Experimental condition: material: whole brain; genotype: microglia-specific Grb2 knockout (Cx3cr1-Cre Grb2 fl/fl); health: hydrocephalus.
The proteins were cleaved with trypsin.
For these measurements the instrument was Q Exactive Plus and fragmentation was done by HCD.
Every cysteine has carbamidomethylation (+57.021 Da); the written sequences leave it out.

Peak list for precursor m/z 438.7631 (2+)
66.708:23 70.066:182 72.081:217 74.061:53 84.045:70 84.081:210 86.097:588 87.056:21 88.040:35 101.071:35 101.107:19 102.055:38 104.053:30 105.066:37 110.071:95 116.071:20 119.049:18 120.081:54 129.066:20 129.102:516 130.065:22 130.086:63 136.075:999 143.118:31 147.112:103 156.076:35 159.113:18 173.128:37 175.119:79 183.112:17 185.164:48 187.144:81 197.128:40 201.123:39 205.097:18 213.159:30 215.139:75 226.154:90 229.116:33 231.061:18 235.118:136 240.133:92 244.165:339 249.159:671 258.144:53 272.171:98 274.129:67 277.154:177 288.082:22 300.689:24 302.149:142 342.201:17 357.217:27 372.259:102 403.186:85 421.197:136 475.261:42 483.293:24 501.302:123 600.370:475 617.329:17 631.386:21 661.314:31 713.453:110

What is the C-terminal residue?
K, that is, lysine.

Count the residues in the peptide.
Length: 7 residues.

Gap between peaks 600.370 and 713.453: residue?
They sit 113.083 apart, and that matches leucine or isoleucine (L/I) (residue mass 113.084).

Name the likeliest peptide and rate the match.
YLVEKPK (almost certain)

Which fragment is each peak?
P immonium (70.066), V immonium (72.081), E-H2O immonium (84.045), K-NH3 immonium (84.081), L/I immonium (86.097), K immonium (101.107), E immonium (102.055), y1-H2O (129.102), y1-NH3 (130.086), Y immonium (136.075), y1 (147.112), int LV-CO (185.164), int VE-CO (201.123), int LV (213.159), y2-H2O (226.154), int VE (229.116), int EK-H2O (240.133), y2 (244.165), a2 (249.159), int EK (258.144), b2 (277.154), y5²⁺ (300.689), int LVE (342.201), y3 (372.259), y4-H2O (483.293), y4 (501.302), y5 (600.370), y6 (713.453)

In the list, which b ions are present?
b2.

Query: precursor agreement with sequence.
Computed m/z 438.7631, giving 0.0 ppm error.